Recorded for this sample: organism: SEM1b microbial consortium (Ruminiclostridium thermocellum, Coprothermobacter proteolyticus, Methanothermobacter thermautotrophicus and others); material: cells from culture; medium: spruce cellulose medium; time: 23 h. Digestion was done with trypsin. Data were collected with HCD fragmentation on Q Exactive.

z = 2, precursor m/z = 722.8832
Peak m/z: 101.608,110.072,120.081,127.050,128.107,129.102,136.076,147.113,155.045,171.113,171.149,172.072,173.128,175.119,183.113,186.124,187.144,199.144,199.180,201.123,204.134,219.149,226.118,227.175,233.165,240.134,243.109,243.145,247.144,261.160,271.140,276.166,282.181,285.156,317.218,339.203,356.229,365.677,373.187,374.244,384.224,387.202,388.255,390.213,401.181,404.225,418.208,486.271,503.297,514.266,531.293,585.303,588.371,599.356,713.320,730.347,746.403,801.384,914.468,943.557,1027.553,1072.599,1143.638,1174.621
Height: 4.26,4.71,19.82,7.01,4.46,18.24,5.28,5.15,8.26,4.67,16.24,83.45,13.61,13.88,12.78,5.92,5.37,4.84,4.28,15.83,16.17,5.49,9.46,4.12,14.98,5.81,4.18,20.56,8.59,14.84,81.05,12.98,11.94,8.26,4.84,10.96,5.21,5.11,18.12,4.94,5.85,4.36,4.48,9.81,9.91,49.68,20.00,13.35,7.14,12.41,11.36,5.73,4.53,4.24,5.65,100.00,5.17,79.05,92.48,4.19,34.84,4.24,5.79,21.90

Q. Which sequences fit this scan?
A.
#1 GNVFILAPNDGTAR (0.99)

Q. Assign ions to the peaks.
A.
730.347 → y7
914.468 → y9
172.072 → b2
271.140 → b3
801.384 → y8
404.225 → y4
1027.553 → y10
1174.621 → y11
243.145 → a3
418.208 → b4
120.081 → F immonium
233.165 → internal FI-CO
261.160 → internal FI
175.119 → y1
514.266 → b5-NH3
282.181 → internal LAP
531.293 → b5
401.181 → b4-NH3
390.213 → a4
247.144 → internal VF
155.045 → b2-NH3
503.297 → a5
713.320 → y7-NH3
219.149 → internal VF-CO
365.677 → y7^2
374.244 → internal FIL
387.202 → y4-NH3
199.180 → internal IL-CO
227.175 → internal IL

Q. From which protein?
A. Periplasmic sugar-binding protein (rbsB, B5Y8T2, Coprothermobacter proteolyticus), residues 246 to 259.

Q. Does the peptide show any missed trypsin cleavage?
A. Count: 0.

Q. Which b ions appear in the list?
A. b2, b3, b4 and b5.

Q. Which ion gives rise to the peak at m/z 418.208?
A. m/z 418.208 is identified as b4, representing the first 4 residues (GNVF), charge 1+.